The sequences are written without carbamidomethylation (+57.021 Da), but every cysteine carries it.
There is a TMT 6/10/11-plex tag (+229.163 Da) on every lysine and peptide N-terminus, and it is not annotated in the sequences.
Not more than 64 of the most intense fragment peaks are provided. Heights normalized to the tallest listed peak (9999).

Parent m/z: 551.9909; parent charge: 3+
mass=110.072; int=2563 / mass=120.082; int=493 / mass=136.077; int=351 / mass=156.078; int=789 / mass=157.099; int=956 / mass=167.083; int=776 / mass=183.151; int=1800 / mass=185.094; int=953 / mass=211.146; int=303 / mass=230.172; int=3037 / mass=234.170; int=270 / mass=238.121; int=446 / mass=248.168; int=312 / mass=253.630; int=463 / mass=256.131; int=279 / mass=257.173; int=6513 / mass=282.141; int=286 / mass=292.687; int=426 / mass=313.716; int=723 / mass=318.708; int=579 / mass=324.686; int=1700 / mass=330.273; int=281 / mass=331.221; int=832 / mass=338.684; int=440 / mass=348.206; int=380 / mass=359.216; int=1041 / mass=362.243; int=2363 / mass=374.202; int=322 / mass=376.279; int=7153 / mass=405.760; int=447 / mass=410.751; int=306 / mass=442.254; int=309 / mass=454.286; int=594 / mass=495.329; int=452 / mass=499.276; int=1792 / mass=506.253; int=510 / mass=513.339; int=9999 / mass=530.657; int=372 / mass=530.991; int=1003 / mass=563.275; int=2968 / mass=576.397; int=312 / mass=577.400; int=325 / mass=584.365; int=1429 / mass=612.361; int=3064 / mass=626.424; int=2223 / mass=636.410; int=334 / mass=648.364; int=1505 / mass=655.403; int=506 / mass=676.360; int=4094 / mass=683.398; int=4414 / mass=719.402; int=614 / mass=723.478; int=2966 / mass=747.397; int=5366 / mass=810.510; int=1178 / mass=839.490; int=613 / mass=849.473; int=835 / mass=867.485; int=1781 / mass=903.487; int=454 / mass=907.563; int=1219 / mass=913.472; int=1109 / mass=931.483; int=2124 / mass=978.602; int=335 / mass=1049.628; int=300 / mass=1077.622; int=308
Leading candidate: EM[+15.9949]GIAPSPIHK
Match confidence: confident, 99%
Elemental formula: C68[13C]8H126N16[15N]2O20S; Calculated monoisotopic mass: 1652.9326 Da; Precursor mass error: +11.1 ppm; Matched intensity: 86%; Cleavages seen: 10 of 10; Source protein: 4Fe-4S ferredoxin (Dhaf_0249, B8G0P8); Residues: 208-218; Taxon: Desulfitobacterium hafniense; Precursor neutral mass: 1652.951 Da; Order taken from the database: none
Peaks accounted for:
immonium H 110.07
int. PS-28 157.10
int. PS-18 167.08
int. PI-28 183.15
int. PS 185.09
int. PI 211.15
intact tag 230.17
int. APS-18 238.12
int. APS 256.13
y2^2 257.17
y3^2 313.72
a1 331.22
int. PIH 348.21
b1 359.22
y4^2 362.24
y1 376.28
y5^2 405.76
b2-64 442.25
y6^2 454.29
y2-18 495.33
b3-64 499.28
b2 506.25
y2 513.34
prec-64^3 530.66
b3 563.28
b4-64 612.36
y3 626.42
a4 648.36
b4 676.36
b5-64 683.40
a5 719.40
y4 723.48
b5 747.40
y5 810.51
b7-64 867.49
a7 903.49
y6 907.56
b7-18 913.47
b7 931.48
y7 978.60
b9-64 1077.62

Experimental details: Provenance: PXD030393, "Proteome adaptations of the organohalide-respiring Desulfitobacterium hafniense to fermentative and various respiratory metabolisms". The sample originates from Desulfitobacterium hafniense DCB-2. Cell pellets sonicated, SDS-solubilised, FASP digestion with Lys-C/trypsin, TMT10plex labelling, pooled, OFF-Gel fractionation into 12 fractions; nano RP C18 LC on Orbitrap Fusion Lumos, top-speed DDA with HCD. Conditions of this sample: strain: DCB-2; material: cells; extract: OFF-Gel peptide fraction; fraction: 10. The peptides result from digestion with trypsin. Spectra from Orbitrap Fusion Lumos, fragmentation method HCD.